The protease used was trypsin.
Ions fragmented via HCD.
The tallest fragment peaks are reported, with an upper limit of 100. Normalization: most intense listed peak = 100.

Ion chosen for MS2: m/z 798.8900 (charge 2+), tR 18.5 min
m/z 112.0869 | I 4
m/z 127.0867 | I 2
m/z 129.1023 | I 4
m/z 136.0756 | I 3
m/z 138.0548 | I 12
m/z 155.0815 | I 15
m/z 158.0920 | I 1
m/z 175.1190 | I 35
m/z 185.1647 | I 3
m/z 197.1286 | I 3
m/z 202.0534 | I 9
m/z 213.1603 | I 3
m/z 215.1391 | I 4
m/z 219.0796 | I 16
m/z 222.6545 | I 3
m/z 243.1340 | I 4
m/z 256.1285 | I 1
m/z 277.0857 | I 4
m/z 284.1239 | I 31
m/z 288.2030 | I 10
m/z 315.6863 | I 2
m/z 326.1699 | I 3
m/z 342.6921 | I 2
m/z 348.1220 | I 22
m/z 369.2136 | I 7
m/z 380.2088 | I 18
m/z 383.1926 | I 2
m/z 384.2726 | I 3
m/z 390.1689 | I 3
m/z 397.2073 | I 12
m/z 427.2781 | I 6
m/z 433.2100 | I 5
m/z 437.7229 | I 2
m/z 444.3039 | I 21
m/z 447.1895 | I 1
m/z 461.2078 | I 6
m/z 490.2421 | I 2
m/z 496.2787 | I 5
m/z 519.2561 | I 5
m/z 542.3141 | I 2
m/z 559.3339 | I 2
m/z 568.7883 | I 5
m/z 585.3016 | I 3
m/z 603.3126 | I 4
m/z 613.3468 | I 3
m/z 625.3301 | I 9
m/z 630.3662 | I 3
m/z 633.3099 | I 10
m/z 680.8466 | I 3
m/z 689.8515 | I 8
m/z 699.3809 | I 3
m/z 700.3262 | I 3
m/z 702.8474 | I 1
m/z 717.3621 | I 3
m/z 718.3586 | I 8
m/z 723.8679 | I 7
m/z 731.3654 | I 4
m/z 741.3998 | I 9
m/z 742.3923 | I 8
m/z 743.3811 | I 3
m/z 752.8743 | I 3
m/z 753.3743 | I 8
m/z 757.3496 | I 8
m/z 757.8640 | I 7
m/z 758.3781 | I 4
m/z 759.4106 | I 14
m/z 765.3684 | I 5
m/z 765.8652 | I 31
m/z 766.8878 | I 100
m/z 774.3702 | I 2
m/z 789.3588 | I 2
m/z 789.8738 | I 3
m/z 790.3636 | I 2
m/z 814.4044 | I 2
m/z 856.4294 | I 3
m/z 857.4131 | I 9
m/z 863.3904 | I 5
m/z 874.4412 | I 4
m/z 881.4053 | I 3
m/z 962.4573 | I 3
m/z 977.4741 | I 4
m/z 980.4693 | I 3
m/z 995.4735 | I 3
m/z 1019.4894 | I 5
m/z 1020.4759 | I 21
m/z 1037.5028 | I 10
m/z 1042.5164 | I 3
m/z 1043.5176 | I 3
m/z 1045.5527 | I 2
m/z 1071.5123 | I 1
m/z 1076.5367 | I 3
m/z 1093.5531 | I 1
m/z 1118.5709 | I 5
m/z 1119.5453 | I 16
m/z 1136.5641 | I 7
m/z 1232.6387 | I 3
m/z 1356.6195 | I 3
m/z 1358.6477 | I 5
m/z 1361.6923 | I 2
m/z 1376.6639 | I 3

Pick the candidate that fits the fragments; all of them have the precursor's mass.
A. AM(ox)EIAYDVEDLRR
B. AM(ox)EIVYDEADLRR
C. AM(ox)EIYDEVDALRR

B = AM(ox)EIVYDEADLRR. The number of matched b and y ions is 10 for A, 17 for B and 10 for C.

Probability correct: 99%
Assignments: 766.89 -> parent-CH4SO 2+, 175.12 -> y1, 284.12 -> b3-CH4SO, 348.12 -> b3, 444.30 -> y3, 1020.48 -> y8-NH3, 380.21 -> y6 2+, 1119.55 -> y9-NH3, 219.08 -> b2, 155.08 -> b2-CH4SO, 759.41 -> y6, 397.21 -> b4-CH4SO, 1037.50 -> y8, 625.33 -> y10 2+, 741.40 -> y6-H2O, 857.41 -> y7-NH3, 689.85 -> y11 2+, 1136.56 -> y9, 427.28 -> y3-NH3, 461.21 -> b4, 568.79 -> y9 2+, 1019.49 -> y8-H2O, 496.28 -> b5-CH4SO, 433.21 -> a4, 519.26 -> y8 2+, 215.14 -> EI-CO internal, 243.13 -> EI internal, 874.44 -> y7, 277.09 -> M(ox)E internal, 112.09 -> immonium R-NH3, 390.17 -> M(ox)EI internal, 630.37 -> y5, 680.85 -> y11-H2O 2+, 136.08 -> immonium Y, 856.43 -> y7-H2O, 185.16 -> IV-CO internal, 213.16 -> IV internal, 613.35 -> y5-NH3, 437.72 -> y7 2+, 559.33 -> y4, 774.37 -> b7-CH4SO, 158.09 -> y1-NH3